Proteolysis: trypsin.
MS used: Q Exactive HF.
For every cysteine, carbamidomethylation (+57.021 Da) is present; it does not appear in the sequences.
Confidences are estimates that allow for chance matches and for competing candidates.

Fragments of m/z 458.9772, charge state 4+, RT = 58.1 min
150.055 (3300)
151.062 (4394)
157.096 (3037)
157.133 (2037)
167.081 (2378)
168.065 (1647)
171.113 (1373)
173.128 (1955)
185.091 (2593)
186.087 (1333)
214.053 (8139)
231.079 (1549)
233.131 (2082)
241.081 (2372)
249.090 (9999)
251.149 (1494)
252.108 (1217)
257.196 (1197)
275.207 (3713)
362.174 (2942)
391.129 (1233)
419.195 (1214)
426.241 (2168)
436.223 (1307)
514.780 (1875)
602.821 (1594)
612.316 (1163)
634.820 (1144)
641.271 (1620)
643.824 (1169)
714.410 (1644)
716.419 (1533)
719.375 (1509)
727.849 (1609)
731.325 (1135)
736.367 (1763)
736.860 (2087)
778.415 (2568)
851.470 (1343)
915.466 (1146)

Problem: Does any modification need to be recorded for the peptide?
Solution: Yes, specifically oxidation on M2 and oxidation on M11.

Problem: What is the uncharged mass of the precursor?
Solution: 1831.880 Da, which is the difference m/z − 1.00728 multiplied by 4.

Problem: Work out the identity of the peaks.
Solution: [(275.21, "y2"), (778.42, "y6"), (915.47, "y7"), (514.78, "y8(2+)"), (643.82, "y10(2+)"), (736.37, "y12(2+)"), (249.09, "b2"), (362.17, "b3"), (419.20, "b4"), (257.20, "y2-H2O"), (714.41, "y6-CH4SO"), (851.47, "y7-CH4SO"), (634.82, "y10-H2O(2+)"), (727.85, "y12-NH3(2+)"), (185.09, "b2-CH4SO"), (231.08, "b2-H2O"), (391.13, "internal NM[+15.9949]E")]

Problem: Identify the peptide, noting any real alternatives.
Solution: TM[+15.9949]IGQEELHNM[+15.9949]EIKK
Confidence: 0.99

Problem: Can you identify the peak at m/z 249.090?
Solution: The identity of the m/z 249.090 peak is b2: the first 2 residues (TM), charge 1+.

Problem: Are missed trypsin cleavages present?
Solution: Yes, 1; the enzyme did not cut after K14.

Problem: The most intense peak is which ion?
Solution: Identity of m/z 249.090: b2 - the first 2 residues (TM), charge 1+.